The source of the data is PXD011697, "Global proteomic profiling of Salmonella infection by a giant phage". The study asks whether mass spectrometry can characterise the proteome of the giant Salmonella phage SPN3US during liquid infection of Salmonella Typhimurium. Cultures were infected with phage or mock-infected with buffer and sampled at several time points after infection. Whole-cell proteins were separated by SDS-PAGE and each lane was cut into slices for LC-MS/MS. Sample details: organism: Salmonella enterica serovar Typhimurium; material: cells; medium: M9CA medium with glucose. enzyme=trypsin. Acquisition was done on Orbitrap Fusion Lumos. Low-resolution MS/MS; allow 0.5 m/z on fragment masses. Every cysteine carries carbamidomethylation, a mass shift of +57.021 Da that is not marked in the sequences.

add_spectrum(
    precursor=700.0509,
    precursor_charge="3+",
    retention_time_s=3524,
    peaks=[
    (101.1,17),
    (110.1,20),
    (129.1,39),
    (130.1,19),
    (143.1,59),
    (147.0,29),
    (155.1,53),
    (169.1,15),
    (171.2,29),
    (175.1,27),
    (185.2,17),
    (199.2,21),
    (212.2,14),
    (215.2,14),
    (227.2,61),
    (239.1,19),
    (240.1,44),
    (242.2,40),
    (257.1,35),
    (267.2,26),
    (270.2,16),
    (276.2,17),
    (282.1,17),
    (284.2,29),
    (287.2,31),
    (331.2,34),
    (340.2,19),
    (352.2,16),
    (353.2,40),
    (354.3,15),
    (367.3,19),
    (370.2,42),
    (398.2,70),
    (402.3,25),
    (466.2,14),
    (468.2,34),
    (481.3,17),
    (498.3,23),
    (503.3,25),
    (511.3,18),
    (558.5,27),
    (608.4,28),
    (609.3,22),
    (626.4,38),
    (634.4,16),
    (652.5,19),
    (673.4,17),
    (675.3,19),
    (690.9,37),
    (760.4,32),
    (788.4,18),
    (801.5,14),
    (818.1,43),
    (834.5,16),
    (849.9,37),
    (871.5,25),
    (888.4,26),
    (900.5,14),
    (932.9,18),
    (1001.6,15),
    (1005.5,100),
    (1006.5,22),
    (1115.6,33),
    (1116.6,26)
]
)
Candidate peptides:
#1 QQLQQPEIQPNAAHLALAK [0.99]
PTMs: none | Formula: C92H152N28O28 | Calculated monoisotopic mass: 2097.1331 Da | Intensity explained: 35% | Neutral mass: 2097.131 Da
Peak identities:
| m/z | ion |
|---|---|
| 147.0 | y1+ |
| 331.2 | y3+ |
| 402.3 | y4+ |
| 652.5 | y6+ |
| 1005.5 | y10+ |
| 503.3 | y10++ |
| 257.1 | b2+ |
| 370.2 | b3+ |
| 498.3 | b4+ |
| 626.4 | b5+ |
| 129.1 | y1-H2O+ |
| 634.4 | y6-H2O+ |
| 239.1 | b2-H2O+ |
| 352.2 | b3-H2O+ |
| 353.2 | b3-NH3+ |
| 481.3 | b4-NH3+ |
| 608.4 | b5-H2O+ |
| 834.5 | b7-H2O+ |
| 101.1 | a1+ |
| 110.1 | imm H |
| 1006.5 | y10+ M+1 |